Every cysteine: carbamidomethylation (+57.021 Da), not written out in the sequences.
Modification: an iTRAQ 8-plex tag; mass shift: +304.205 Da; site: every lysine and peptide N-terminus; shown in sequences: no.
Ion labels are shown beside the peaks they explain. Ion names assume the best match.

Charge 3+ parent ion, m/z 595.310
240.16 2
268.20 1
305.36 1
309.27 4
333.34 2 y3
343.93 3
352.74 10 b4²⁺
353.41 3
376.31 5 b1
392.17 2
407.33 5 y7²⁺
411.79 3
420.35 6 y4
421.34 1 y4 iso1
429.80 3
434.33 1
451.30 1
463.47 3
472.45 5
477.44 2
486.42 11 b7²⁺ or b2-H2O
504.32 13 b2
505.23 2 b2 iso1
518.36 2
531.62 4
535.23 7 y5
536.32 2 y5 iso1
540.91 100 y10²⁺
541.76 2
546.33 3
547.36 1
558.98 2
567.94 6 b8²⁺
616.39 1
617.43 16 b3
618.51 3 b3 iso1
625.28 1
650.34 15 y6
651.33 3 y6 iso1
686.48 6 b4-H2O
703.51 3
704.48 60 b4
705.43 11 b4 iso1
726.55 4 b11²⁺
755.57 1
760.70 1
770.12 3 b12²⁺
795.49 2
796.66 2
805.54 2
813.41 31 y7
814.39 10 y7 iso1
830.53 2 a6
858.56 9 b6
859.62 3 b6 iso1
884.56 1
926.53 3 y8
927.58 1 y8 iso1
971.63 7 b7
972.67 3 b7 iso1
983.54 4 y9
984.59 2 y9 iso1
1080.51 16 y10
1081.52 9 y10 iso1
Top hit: AQLSPGIYDDSSAR
Estimated probability: 0.99
Alternatives: none
Matched intensity: 86%
Bonds covered: 12 of 13
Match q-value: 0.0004
From protein: Nuclear receptor co-repressor 1 (Ncor1, A0ABK0M011)
Protein positions: 1559-1572
Measured neutral mass: 1782.908 Da
Residues whose order the peaks leave open: A13-R14

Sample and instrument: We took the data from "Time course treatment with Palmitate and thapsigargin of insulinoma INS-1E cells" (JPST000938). The sample derives from Rattus rattus. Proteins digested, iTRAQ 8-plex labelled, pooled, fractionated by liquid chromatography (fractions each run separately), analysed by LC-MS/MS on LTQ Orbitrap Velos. The sample: material: INS-1E insulinoma cells; strain: INS-1E. Enzyme: trypsin. MS instrument: LTQ Orbitrap Velos | fragmentation: CID. Fragment masses are of low resolution, good to about 0.5 m/z.